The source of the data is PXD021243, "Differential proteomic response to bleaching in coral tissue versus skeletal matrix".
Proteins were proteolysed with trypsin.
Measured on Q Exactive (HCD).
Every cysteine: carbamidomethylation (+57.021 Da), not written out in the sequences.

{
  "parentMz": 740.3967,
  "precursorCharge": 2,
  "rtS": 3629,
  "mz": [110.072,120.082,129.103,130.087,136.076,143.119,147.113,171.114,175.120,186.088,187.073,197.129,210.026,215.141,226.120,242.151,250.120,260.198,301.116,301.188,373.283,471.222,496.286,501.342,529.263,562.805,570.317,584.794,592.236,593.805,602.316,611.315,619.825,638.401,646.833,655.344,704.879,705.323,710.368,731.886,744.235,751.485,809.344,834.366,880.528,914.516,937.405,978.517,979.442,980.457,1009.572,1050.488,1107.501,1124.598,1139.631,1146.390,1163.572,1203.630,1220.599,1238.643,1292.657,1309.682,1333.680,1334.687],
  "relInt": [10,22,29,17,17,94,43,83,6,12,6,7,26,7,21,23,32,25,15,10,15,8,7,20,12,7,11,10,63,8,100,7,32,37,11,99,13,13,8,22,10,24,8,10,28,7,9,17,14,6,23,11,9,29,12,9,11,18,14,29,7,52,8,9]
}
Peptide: AVANDEELHQLLK
Match probability: 99%
Molecular formula: C64H106N18O22; Mass error: +4.0 ppm; Share of listed intensity explained: 62%; Cleavages seen: 12 of 12; Observed mass: 1478.779 Da; Termini: one end was not made by the enzyme; Order taken from the database: none
Peak assignments:
ion	m/z
H immonium	110.07
y1-H2O	129.10
y1-NH3	130.09
a2	143.12
y1	147.11
b2	171.11
internal-AN	186.09
b3	242.15
y2	260.20
internal-AND	301.12
y3	373.28
b5	471.22
y8-H2O 2+	496.29
y4	501.34
y9 2+	562.81
y10-NH3 2+	611.32
y10 2+	619.83
y5	638.40
y11-NH3 2+	646.83
y11 2+	655.34
y12 2+	704.88
p-NH3 2+	731.89
y6	751.49
y7	880.53
y8	1009.57
b10	1107.50
y9	1124.60
b11	1220.60
y10	1238.64
y11-NH3	1292.66
y11	1309.68
b12	1333.68
b12 iso1	1334.69